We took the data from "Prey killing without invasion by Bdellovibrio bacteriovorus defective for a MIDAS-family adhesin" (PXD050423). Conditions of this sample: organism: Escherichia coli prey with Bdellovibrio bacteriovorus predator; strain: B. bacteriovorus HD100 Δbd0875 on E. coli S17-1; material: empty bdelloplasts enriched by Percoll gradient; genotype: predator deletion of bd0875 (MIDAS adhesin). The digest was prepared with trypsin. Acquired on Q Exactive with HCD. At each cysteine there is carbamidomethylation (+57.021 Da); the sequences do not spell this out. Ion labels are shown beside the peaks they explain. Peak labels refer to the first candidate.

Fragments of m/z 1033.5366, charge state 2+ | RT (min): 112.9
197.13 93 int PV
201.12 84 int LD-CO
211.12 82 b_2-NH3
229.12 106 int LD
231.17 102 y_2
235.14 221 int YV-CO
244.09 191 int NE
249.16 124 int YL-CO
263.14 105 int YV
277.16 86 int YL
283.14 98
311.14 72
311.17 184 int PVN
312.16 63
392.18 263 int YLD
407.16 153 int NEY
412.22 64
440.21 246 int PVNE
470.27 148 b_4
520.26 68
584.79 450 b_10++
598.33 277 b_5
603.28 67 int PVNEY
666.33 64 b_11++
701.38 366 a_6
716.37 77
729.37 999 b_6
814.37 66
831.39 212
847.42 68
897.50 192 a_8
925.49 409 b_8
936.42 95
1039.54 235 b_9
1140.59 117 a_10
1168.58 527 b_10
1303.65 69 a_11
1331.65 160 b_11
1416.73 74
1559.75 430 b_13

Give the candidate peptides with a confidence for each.
ARLEQMPVNEYLDLYVI (very strong)

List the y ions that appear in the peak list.
y2.

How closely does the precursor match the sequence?
Theory gives m/z 1033.5350; the error is then +1.6 ppm.

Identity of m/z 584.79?
m/z 584.79 corresponds to b_10++, i.e. the first 10 residues (ARLEQMPVNE), charge 2+.

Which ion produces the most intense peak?
m/z 729.37 is b_6: the first 6 residues (ARLEQM), charge 1+.